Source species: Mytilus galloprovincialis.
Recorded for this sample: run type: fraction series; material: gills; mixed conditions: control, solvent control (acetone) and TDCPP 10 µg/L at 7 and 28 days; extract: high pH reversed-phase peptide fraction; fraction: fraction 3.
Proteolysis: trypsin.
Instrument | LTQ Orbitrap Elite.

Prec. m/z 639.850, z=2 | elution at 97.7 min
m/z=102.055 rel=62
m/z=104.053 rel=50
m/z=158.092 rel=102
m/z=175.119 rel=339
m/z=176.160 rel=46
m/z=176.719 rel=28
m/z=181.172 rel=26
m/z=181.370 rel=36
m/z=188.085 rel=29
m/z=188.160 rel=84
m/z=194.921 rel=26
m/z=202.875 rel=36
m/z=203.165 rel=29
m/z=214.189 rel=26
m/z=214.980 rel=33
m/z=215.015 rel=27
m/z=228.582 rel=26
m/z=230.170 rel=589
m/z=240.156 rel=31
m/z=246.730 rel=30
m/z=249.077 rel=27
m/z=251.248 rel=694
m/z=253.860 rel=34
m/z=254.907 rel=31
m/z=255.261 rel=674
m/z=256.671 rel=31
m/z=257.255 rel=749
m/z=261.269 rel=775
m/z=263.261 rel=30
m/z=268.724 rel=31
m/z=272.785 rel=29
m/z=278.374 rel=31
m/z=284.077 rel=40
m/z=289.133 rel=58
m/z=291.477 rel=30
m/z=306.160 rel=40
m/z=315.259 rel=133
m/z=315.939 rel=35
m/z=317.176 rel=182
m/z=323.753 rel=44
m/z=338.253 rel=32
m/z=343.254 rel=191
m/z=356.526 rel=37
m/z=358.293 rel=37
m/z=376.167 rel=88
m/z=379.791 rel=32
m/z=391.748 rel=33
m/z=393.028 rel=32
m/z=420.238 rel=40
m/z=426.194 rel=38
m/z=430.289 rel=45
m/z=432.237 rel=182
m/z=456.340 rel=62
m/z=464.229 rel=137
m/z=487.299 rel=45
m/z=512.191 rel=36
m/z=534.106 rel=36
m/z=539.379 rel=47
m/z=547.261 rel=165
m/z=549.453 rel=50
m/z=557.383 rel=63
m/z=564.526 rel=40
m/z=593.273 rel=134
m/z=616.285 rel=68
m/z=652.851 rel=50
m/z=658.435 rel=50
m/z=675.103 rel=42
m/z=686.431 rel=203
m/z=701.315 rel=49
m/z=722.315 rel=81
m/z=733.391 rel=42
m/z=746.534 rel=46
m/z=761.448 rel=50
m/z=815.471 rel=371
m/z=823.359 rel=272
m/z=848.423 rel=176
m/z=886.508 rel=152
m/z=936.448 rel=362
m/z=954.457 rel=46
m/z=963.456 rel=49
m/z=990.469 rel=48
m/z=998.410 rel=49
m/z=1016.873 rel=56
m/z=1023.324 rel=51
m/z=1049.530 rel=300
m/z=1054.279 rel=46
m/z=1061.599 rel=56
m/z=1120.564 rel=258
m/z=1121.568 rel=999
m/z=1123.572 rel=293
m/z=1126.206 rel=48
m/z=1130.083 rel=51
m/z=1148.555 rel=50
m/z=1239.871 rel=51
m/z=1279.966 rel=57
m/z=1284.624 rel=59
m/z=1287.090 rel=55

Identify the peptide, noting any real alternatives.
1. [TMT6plex]-LITEEASMR (99%)

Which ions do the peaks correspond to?
230.170 is intact tag; 815.471 is b5; 936.448 is y8; 175.119 is y1; 823.359 is y7; 686.431 is b4; 343.254 is b1; 886.508 is b6; 464.229 is y4; 593.273 is y5; 315.259 is a1; 158.092 is y1-NH3; 376.167 is y3-NH3; 722.315 is y6; 557.383 is b3; 102.055 is E immonium; 456.340 is b2; 289.133 is y2-NH3; 658.435 is a4; 104.053 is M immonium; 539.379 is b3-H2O; 306.160 is y2